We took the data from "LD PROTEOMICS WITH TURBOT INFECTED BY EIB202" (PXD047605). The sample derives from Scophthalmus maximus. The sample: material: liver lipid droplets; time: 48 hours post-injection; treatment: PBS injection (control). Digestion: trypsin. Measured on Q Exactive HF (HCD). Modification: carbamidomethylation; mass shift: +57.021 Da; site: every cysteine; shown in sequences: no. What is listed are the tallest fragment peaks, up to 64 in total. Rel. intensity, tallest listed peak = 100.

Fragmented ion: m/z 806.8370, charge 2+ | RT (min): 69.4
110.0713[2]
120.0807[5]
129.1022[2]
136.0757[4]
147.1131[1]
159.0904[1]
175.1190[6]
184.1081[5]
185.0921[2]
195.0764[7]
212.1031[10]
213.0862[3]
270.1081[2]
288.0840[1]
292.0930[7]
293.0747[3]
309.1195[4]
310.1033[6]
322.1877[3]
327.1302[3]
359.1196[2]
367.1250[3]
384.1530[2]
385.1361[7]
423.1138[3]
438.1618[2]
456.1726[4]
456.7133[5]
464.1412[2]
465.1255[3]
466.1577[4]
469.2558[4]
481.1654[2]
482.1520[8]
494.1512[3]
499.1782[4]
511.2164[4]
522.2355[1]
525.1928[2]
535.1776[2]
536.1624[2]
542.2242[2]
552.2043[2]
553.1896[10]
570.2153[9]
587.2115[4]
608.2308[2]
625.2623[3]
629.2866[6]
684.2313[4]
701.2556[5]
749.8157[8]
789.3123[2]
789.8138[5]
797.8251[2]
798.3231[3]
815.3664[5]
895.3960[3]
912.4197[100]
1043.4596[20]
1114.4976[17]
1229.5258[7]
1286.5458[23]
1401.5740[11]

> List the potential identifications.
NPDGDAMPWCFFR (confident)

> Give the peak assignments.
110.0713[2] ?
120.0807[5] imm. F
129.1022[2] ?
136.0757[4] ?
147.1131[1] ?
159.0904[1] imm. W
175.1190[6] y1+
184.1081[5] a2+
185.0921[2] int PD-CO
195.0764[7] b2-NH3+
212.1031[10] b2+
213.0862[3] int PD
270.1081[2] int PDG
288.0840[1] int DGD
292.0930[7] ?
293.0747[3] ?
309.1195[4] b3-H2O+
310.1033[6] b3-NH3+
322.1877[3] y2+
327.1302[3] b3+
359.1196[2] int DGDA
367.1250[3] b4-NH3+
384.1530[2] b4+
385.1361[7] int PDGD
423.1138[3] ?
438.1618[2] ?
456.1726[4] int PDGDA
456.7133[5] y6++
464.1412[2] ?
465.1255[3] ?
466.1577[4] ?
469.2558[4] y3+
481.1654[2] b5-H2O+
482.1520[8] b5-NH3+
494.1512[3] ?
499.1782[4] b5+
511.2164[4] ?
522.2355[1] y7++
525.1928[2] ?
535.1776[2] ?
536.1624[2] ?
542.2242[2] a6+
552.2043[2] b6-H2O+
553.1896[10] b6-NH3+
570.2153[9] b6+
587.2115[4] int PDGDAM
608.2308[2] ?
625.2623[3] ?
629.2866[6] y4+
684.2313[4] b7-NH3+
701.2556[5] b7+
749.8157[8] y12++
789.3123[2] ?
789.8138[5] ?
797.8251[2] prec-H2O++
798.3231[3] prec-H2O++ 13C
815.3664[5] y5+
895.3960[3] y6-NH3+
912.4197[100] y6+
1043.4596[20] y7+
1114.4976[17] y8+
1229.5258[7] y9+
1286.5458[23] y10+
1401.5740[11] y11+

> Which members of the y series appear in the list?
y1, y2, y3, y4, y5, y6, y7, y8, y9, y10, y11 and y12.

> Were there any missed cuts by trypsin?
No, none.

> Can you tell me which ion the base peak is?
The annotation at m/z 912.4197 is y6+, which stands for the last 6 residues (PWCFFR), charge 1+.